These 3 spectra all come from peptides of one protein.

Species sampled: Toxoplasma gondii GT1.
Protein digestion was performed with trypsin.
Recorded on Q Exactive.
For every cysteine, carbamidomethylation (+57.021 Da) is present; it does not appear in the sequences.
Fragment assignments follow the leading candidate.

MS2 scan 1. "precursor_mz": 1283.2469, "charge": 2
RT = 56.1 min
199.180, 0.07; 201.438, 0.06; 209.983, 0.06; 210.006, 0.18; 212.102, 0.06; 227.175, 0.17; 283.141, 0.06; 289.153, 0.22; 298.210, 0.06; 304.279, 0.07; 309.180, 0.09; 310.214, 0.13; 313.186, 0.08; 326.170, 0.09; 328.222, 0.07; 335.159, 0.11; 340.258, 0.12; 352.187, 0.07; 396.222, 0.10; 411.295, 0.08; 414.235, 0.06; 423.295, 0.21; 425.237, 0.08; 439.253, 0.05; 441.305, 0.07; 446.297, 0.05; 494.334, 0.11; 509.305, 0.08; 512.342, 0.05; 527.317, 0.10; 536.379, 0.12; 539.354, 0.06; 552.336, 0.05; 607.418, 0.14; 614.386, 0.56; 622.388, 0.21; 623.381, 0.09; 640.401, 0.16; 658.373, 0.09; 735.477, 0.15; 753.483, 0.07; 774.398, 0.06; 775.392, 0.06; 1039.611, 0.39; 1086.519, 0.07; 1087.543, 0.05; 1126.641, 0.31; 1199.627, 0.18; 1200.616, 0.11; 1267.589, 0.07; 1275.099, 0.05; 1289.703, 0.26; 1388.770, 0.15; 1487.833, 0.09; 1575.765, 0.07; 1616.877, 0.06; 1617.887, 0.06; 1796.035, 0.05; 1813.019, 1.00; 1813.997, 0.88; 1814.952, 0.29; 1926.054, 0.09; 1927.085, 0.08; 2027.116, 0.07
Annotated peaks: 446.297 is y4; 614.386 is y6 +PA; 1039.611 is y10; 1126.641 is y11 +S; 1289.703 is y12 +Y; 1388.770 is y13 +V; 1487.833 is y14 +V; 1616.877 is y15 +E; 1813.019 is y17 +PV; 2027.116 is y19 +TL; 227.175 is b2 +LL; 340.258 is b3 +L; 411.295 is b4 +A; 539.354 is b5 +Q; 640.401 is b6 +T; 753.483 is b7 +L; 622.388 is b6-18; 623.381 is b6-17; 735.477 is b7-18; 199.180 is a2; 298.210 is LLA internal; 310.214 is LPV internal; 313.186 is LAQ internal; 326.170 is PVE internal; 396.222 is NIPA internal; 414.235 is LAQT internal; 425.237 is PVEV internal; 439.253 is LPVE internal; 1617.887 is y15 isotope
Candidate: LLLAQTLPVEVVYSPTNIPASVLK
Match probability: 99%
Other contenders: none

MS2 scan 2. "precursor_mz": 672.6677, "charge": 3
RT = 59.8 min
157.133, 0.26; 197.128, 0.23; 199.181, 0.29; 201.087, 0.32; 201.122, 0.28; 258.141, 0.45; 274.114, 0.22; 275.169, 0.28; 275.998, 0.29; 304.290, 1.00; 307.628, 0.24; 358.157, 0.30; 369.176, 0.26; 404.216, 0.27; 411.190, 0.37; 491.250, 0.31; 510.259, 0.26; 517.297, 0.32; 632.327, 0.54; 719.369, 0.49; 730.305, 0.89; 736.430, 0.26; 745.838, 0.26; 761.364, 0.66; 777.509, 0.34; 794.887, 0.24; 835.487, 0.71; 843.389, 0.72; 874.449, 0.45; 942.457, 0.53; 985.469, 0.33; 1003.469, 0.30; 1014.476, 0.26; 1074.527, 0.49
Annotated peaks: 275.169 is y2 +QK; 404.216 is y3 +E; 517.297 is y4 +L; 632.327 is y5 +D; 761.364 is y6 +E; 874.449 is y7 +L; 1074.527 is y9 +AE; 730.305 is b6; 843.389 is b7 +L; 942.457 is b8 +V; 258.141 is y2-17; 201.087 is AE internal; 358.157 is LED internal
Candidate: TPEICELVAELEDLEQK
Match probability: 99%
Other contenders: none

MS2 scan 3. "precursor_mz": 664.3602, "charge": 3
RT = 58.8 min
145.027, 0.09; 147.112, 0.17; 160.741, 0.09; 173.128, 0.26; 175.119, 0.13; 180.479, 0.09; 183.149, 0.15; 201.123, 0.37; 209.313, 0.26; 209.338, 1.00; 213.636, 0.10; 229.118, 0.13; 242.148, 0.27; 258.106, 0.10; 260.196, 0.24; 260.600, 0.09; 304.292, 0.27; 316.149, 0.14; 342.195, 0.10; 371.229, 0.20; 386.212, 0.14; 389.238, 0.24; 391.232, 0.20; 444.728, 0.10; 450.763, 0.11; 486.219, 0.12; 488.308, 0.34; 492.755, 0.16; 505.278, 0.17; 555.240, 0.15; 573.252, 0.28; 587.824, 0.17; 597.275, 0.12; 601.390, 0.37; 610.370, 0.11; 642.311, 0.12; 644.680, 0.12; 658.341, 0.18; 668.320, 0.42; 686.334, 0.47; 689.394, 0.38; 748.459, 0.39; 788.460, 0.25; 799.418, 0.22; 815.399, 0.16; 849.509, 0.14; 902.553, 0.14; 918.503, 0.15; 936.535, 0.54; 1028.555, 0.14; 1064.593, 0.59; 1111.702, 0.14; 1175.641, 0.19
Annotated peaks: 147.112 is y1 +K; 260.196 is y2 +L; 389.238 is y3 +E; 488.308 is y4 +V; 601.390 is y5 +L; 748.459 is y6 +F; 849.509 is y7 +T; 936.535 is y8 +S; 1064.593 is y10 +GA; 242.148 is b3 +LGA; 486.219 is b5 +ED; 573.252 is b6 +S; 686.334 is b7 +I; 799.418 is b8 +L; 371.229 is y3-18; 1175.641 is y11-17; 587.824 is y11-18^2; 555.240 is b6-18; 668.320 is b7-18; 658.341 is a7; 173.128 is SI-28 internal; 201.123 is SI internal; 229.118 is VE internal; 258.106 is GAE internal; 316.149 is DSI internal
Candidate: LGAEDSILQGASTFLVELK
Match probability: 99%
Other contenders: none

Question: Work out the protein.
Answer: DNA mismatch repair protein (TGGT1_290640, S7UQA4).